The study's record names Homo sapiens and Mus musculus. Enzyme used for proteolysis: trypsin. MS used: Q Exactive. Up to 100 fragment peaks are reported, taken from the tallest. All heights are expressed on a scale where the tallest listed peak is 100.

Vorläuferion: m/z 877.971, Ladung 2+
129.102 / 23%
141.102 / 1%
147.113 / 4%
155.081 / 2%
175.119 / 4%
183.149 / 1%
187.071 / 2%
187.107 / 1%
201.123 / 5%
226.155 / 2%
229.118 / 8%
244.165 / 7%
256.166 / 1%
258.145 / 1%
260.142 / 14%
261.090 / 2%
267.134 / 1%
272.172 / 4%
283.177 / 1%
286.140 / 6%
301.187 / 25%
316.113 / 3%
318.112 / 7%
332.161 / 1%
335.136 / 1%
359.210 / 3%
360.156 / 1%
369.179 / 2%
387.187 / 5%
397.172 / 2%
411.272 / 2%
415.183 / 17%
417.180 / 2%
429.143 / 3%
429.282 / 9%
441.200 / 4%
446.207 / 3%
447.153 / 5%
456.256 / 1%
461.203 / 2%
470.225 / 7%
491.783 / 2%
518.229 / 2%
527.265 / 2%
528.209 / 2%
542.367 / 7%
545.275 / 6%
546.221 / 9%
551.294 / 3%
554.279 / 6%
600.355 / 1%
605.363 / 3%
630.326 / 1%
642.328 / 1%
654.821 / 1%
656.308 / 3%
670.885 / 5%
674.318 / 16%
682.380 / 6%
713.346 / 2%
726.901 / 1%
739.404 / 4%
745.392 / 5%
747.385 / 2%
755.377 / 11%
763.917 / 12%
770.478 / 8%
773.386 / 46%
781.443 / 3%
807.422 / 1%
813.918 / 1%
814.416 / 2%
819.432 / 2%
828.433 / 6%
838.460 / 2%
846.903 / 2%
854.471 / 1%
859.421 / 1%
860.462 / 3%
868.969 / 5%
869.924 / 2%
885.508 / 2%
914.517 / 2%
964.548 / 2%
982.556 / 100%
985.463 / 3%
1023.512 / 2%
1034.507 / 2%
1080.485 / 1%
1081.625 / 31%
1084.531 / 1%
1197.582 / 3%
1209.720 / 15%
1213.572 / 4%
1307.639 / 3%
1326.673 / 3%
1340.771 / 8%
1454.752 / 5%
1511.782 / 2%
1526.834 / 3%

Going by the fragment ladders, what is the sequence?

The precursor ion at m/z 877.971 carries charge 2+, so its neutral mass is 1753.927 Da.

y series, C-terminal residue first, counted from water plus a proton (19.018):
y1 147.113: +128.095 = K
y2 244.165: +97.052 = P
y3 301.187: +57.022 = G
y4 429.282: +128.095 = K
y5 542.367: +113.085 = L/I
y7 770.478: +228.111 = maybe D + L/I, or E + V, or M + P; order not shown
y8 885.508: +115.030 = D
y9 982.556: +97.048 = P
y10 1081.625: +99.069 = V
y11 1209.720: +128.095 = K
y12 1340.771: +131.051 = M
y 1526.834: +186.063 = maybe W, or A + D, or E + G; order not shown
Final y -> MH+: 228.10 = maybe D + L/I, or E + V, or M + P, or N + N; order not shown

The b ions, taken from the N-terminus, build up from a proton (1.007):
b2 229.118: +228.111 = maybe D + L/I, or E + V, or M + P; order not shown
b3 286.140: +57.022 = G
b4 415.183: +129.043 = E
b5 546.221: +131.038 = M
b6 674.318: +128.097 = K
b7 773.386: +99.068 = V
b9 985.463: +212.077 = maybe D + P; order not shown
b10 1084.531: +99.068 = V
b11 1213.572: +129.041 = E
b12 1326.673: +113.101 = L/I
b13 1454.752: +128.079 = K
b14 1511.782: +57.030 = G
From the end of the b ladder to the whole peptide (MH+, less water): 225.14 = maybe K + P; order not shown

The steps fix {228.111}GEMKVPDVELKGPK, where a mass stands for residues that they leave open. L = Leu or Ile.

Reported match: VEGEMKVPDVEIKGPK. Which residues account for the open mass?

- VE: calculated 228.111, observed 228.111
Peptide mass: 1753.928 Da (calculated).

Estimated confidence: firm, 99%
Ions assigned:
| m/z | ion |
|---|---|
| 129.102 | y1-H2O |
| 147.113 | y1 |
| 155.081 | GP internal |
| 187.071 | EG internal |
| 201.123 | a2 |
| 226.155 | y2-H2O |
| 229.118 | b2 |
| 244.165 | y2 |
| 258.145 | a3 |
| 260.142 | MK internal |
| 261.090 | EM internal |
| 283.177 | y3-H2O |
| 286.140 | b3 |
| 301.187 | y3 |
| 316.113 | EGE internal |
| 318.112 | GEM internal |
| 359.210 | MKV internal |
| 387.187 | a4 |
| 397.172 | b4-H2O |
| 411.272 | y4-H2O |
| 415.183 | b4 |
| 429.282 | y4 |
| 441.200 | PDVE internal |
| 446.207 | GEMK internal |
| 447.153 | EGEM internal |
| 491.783 | y9++ |
| 518.229 | a5 |
| 528.209 | b5-H2O |
| 542.367 | y5 |
| 546.221 | b5 |
| 554.279 | PDVEI internal |
| 605.363 | y11++ |
| 654.821 | b12-H2O++ |
| 656.308 | b6-H2O |
| 670.885 | y12++ |
| 674.318 | b6 |
| 682.380 | PDVEIK internal |
| 726.901 | y13-NH3++ |
| 745.392 | a7 |
| 747.385 | b14-H2O++ |
| 755.377 | b7-H2O |
| 763.917 | y14++ |
| 770.478 | y7 |
| 773.386 | b7 |
| 819.432 | y15-H2O++ |
| 828.433 | y15++ |
| 868.969 | prec-H2O++ |
| 885.508 | y8 |
| 964.548 | y9-H2O |
| 982.556 | y9 |
| 985.463 | b9 |
| 1081.625 | y10 |
| 1084.531 | b10 |
| 1209.720 | y11 |
| 1213.572 | b11 |
| 1326.673 | b12 |
| 1340.771 | y12 |
| 1454.752 | b13 |
| 1511.782 | b14 |
| 1526.834 | y14 |